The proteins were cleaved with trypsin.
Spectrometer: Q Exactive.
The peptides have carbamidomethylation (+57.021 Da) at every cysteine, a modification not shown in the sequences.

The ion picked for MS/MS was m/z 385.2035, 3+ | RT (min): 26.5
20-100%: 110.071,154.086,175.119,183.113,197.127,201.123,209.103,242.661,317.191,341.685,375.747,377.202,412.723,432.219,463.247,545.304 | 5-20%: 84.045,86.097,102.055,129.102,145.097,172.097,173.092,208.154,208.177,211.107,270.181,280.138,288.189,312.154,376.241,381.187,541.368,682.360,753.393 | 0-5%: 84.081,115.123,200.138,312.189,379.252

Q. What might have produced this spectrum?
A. EVTAAHLDAAR, 0.99

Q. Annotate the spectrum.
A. immonium E-H2O = 84.045, immonium L/I = 86.097, a1 = 102.055, immonium H = 110.071, int. TA-CO = 145.097, int. TA = 173.092, y1 = 175.119, a2 = 201.123, int. AH = 209.103, b2-H2O = 211.107, int. AAH = 280.138, b3-H2O = 312.154, y3 = 317.191, y6++ = 341.685, y7++ = 377.202, int. TAAH = 381.187, y8++ = 412.723, y4 = 432.219, y9++ = 463.247, y5 = 545.304, y6 = 682.360, y7 = 753.393

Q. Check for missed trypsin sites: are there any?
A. No site was missed.

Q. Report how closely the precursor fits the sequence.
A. The calculated m/z comes out at 385.2035, for an error of -0.1 ppm.